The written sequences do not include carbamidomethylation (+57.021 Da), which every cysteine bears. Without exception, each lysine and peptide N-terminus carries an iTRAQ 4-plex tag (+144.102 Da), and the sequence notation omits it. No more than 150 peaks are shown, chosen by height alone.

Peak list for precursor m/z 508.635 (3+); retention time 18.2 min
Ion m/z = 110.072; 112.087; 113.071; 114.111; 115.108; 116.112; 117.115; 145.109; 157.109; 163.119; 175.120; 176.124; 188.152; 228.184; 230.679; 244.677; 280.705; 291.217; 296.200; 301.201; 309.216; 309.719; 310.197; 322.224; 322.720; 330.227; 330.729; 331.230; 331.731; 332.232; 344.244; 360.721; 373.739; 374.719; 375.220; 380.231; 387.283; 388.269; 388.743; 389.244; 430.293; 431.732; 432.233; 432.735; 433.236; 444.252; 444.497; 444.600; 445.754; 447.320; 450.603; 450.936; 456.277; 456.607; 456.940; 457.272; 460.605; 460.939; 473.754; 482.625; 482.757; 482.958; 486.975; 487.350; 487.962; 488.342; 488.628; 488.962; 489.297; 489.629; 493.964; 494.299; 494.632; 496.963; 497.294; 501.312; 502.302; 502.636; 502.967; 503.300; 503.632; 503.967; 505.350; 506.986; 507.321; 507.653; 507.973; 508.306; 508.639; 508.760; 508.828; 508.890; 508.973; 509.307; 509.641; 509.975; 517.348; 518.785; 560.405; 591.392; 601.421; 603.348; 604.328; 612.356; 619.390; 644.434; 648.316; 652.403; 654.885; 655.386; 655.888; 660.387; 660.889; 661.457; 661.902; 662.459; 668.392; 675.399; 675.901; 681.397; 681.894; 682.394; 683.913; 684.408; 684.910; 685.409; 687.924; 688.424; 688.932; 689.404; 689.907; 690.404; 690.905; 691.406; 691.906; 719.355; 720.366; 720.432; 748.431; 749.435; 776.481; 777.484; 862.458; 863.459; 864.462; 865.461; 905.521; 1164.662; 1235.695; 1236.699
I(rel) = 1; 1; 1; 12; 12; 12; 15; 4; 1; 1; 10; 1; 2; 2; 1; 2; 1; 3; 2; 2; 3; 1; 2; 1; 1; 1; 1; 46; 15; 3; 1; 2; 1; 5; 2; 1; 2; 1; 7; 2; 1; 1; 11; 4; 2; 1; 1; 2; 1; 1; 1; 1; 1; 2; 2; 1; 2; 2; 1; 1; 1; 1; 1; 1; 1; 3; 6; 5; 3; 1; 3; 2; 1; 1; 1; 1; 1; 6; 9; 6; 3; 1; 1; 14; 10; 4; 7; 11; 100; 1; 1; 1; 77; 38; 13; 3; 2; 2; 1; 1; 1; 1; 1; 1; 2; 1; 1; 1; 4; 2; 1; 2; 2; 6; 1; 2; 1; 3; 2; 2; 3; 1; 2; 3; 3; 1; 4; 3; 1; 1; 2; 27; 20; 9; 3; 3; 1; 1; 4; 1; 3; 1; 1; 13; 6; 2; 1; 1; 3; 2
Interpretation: AKMEDTLKR, probability 99%
Modifications: only the fixed ones; Chemical formula: C57[13C]9H118N17[15N]3O18S; Explained intensity: 50%; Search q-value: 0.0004
Fragment annotation: Imm-R-NH3 = 112.087; reporter ion = 114.111; reporter ion = 115.108; reporter ion = 116.112; reporter ion = 117.115; intact tag = 145.109; y1-H2O = 157.109; y1 = 175.120; y1 iso1 = 176.124; a1 = 188.152; b2^2+ = 244.677; y3^2+ = 280.705; b3^2+ = 310.197; y4-H2O^2+ = 322.224; y4-NH3^2+ = 322.720; y4^2+ = 331.230; y4^2+ iso1 = 331.731; y4^2+ iso2 = 332.232; b4^2+ = 374.719; b4^2+ iso1 = 375.220; y5-NH3^2+ = 380.231; y5^2+ = 388.743; y5^2+ iso1 = 389.244; y2-NH3 = 430.293; b5^2+ = 432.233; b5^2+ iso1 = 432.735; b5^2+ iso2 = 433.236; y2 = 447.320; b6-H2O^2+ = 473.754; b6^2+ = 482.757; b2 = 488.342; p-H2O^3+ = 502.636; p-NH3^3+ = 502.967; p-NH3^3+ iso1 = 503.300; p-NH3^3+ iso2 = 503.632; p-NH3^3+ iso3 = 503.967; p^3+ = 508.639; y7^2+ = 518.785; y3 = 560.405; a3 = 591.392; b3 = 619.390; int KMED = 648.316; y8^2+ = 654.885; y8^2+ iso1 = 655.386; y8^2+ iso2 = 655.888; y4 = 661.457; y4 iso1 = 662.459; b8^2+ = 675.399; b8^2+ iso1 = 675.901; a4 = 720.432; b4 = 748.431; b4 iso1 = 749.435; y5 = 776.481; y5 iso1 = 777.484; b5 = 863.459; b5 iso1 = 864.462; b5 iso2 = 865.461; y6 = 905.521

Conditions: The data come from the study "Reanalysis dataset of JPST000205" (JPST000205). The sample comes from Homo sapiens. Experimental condition: strain: HCT116; material: cells; health: colorectal cancer; itraq mix: metastatic clone (116, 117) vs non-metastatic parent clone (114, 115). Digestion: trypsin. Instrument of acquisition: LTQ Orbitrap Velos.